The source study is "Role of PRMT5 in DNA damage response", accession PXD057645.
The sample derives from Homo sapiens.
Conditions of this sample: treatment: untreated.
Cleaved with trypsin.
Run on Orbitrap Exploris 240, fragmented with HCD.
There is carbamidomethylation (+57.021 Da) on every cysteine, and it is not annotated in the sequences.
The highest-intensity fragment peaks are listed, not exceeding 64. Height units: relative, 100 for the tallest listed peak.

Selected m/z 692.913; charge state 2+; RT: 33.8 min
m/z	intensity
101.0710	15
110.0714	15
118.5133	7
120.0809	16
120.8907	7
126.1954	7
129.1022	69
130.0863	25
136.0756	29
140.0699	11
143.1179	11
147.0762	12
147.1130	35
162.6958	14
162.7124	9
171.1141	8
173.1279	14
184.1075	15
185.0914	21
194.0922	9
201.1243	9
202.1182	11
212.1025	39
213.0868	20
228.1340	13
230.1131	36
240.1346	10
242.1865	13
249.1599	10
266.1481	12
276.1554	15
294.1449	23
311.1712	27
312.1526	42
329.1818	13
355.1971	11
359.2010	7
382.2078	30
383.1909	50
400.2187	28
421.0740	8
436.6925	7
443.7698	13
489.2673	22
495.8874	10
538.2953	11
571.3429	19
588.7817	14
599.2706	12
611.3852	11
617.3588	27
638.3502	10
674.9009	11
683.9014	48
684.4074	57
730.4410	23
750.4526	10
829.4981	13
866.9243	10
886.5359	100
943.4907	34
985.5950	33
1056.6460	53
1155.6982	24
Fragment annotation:
- 886.5359: y8
- 129.1022: y1-H2O
- 684.4074: parent-NH3²⁺
- 1056.6460: y10
- 383.1909: b4-NH3
- 683.9014: parent-H2O²⁺
- 312.1526: b3-NH3
- 212.1025: b2-H2O
- 230.1131: b2
- 147.1130: y1
- 985.5950: y9
- 382.2078: b4-H2O
- 400.2187: b4
- 311.1712: b3-H2O
- 617.3588: y5
- 130.0863: y1-NH3
- 1155.6982: y11
- 730.4410: y6
- 489.2673: y4
- 213.0868: b2-NH3
- 276.1554: y2
- 101.0710: a1
- 173.1279: internal-TV-CO
- 329.1818: b3
- 242.1865: internal-IK
- 443.7698: y8²⁺
- 829.4981: y7
- 228.1340: internal-AVG
- 202.1182: a2
- 538.2953: b6-H2O
- 143.1179: internal-VA-CO
- 638.3502: b7-NH3
- 750.4526: b8-H2O
- 201.1243: internal-TV
- 171.1141: internal-VA
Putative peptide: QTVAVGVIKNVEK
Confidence in the match: 99%
Modified residues: none; Matched intensity: 72%; Backbone bonds with an ion: 10 of 12; Source protein: Elongation factor 1-alpha 2 (EEF1A2, Q05639); Location: 431-443; Order not fixed by the main ion series: Q1-T2, N10-V11